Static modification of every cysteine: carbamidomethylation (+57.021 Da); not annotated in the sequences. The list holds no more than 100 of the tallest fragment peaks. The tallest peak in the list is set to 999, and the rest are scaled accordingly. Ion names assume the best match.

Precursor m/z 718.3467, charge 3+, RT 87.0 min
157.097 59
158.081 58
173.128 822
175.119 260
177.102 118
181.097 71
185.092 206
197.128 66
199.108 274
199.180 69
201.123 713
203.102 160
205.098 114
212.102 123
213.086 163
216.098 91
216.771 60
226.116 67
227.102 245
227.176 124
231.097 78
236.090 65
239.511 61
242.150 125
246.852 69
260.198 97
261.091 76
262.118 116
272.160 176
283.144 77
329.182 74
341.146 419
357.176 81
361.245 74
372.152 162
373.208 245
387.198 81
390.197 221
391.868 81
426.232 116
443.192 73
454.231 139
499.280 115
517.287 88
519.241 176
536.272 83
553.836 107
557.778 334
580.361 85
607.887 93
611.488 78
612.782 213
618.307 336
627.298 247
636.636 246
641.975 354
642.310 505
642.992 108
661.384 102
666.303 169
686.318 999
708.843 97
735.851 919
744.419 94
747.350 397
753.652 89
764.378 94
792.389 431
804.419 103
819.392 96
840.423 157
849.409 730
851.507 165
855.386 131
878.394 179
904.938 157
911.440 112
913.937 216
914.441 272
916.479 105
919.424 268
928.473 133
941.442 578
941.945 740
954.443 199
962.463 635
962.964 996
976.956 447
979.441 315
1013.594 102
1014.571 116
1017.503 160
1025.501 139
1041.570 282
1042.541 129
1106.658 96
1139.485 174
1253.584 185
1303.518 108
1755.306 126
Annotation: 173.128 is a2, 201.123 is b2, 272.160 is b3, 390.197 is y4, 499.280 is b9-NH3^2, 519.241 is y5, 618.307 is y6, 747.350 is y7, 851.507 is b8, 878.394 is y8, 941.442 is y16^2, 941.945 is y16^2 13C, 976.956 is y17^2, 979.441 is y9, 1014.571 is b9
ID: SLAPNRIVYCTMEVEGGEK
Estimated probability: 90%
PTMs: only the fixed ones; Chemical formula: C91H149N25O31S2; Intensity explained: 26%; Cleavages seen: 10 of 18; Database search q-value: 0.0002; Source protein: Calcium-dependent secretion activator 1 (Cadps, Q80TJ1); Protein's organism: Mus musculus; Precursor neutral mass: 2152.018 Da
Probable co-eluting peptide: GFGFGQGAGALVHSE/2 at m/z 717.35, with 205.098 is b2, 262.118 is b3, 372.152 is y3, 840.423 is y9, 1025.501 is y11

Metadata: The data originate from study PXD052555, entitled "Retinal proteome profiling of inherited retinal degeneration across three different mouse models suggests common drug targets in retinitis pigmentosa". The analysed material came from Mus musculus. Conditions of this sample: material: retina; genotype: Pde6b rd10 homozygous; health: retinitis pigmentosa model; time: postnatal day 38; setting: dark rearing to postnatal day 28, then cyclic light rearing for 9 days; sex: male. Protease: trypsin. Instrument used: Q Exactive. Fragmentation used: HCD.